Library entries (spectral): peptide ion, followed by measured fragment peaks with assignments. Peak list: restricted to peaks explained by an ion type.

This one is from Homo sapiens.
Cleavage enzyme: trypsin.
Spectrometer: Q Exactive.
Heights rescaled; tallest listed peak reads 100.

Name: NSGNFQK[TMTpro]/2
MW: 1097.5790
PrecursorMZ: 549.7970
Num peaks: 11
259.103 11 b3+
345.150 4 a4+
356.119 10 b4-NH3+
373.143 12 b4+
451.317 100 y1+
503.191 6 b5-NH3+
520.212 8 b5+
562.350 19 y2-NH3+
579.383 55 y2+
726.447 21 y3+
880.483 9 y5-NH3+
Estimated confidence: 0.95

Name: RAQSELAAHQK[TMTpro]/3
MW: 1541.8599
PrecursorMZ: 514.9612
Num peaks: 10
451.320 47 y1+
562.350 9 y2-NH3+
572.278 14 b5+
579.379 51 y2+
685.362 11 b6+
716.437 18 y3+
756.400 24 b7+
799.441 48 a8+
827.437 100 b8+
964.495 19 b9+
Estimated confidence: 0.99

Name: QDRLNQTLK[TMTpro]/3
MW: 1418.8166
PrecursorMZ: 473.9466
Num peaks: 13
305.214 8 intact tag
400.192 2 b3+
451.320 100 y1+
496.250 5 b4-NH3+
513.276 2 b4+
564.403 41 y2+
610.292 14 b5-NH3+
627.319 14 b5+
665.451 12 y3+
738.351 4 b6-NH3+
755.379 6 b6+
838.415 8 b7-H2O+
856.424 11 b7+
Estimated confidence: 0.99